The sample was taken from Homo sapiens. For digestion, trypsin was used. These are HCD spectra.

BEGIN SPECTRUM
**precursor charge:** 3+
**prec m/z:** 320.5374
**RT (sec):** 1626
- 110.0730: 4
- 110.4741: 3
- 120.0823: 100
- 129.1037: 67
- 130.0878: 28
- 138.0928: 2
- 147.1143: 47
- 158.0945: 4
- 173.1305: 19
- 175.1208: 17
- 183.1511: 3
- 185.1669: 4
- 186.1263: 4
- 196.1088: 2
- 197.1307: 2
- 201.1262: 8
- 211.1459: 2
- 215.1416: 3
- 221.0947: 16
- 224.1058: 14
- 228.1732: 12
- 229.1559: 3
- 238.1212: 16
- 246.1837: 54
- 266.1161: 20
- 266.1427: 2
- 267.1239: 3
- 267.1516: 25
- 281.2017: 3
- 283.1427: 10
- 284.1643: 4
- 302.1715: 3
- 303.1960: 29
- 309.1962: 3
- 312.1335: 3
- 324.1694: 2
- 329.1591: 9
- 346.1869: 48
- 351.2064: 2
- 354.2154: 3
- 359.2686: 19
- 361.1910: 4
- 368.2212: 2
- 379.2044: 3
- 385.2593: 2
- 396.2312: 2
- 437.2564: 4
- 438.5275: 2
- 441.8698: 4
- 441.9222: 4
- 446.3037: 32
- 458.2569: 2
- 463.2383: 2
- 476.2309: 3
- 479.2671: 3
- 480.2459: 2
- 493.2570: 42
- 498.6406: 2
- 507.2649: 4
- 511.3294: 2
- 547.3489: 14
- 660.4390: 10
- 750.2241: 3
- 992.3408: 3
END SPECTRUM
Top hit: NGKITSIVK [confident]
Formula: C42H78N12O13; Monoisotopic mass: 958.5811 Da; Error: +9.6 ppm; Share of listed intensity explained: 40%; Cleavages seen: 6 of 8; Species: Homo sapiens; Residues whose order the peaks leave open: N1-K3
Fragment ions: 129.1037 = y1-H2O, 130.0878 = y1-NH3, 147.1143 = y1, 215.1416 = y4-NH3²⁺, 228.1732 = y2-H2O, 229.1559 = y2-NH3, 246.1837 = y2, 283.1427 = b3-NH3, 284.1643 = int. ITS-H2O, 302.1715 = int. ITS, 359.2686 = y3, 396.2312 = b4-NH3, 446.3037 = y4, 547.3489 = y5, 660.4390 = y6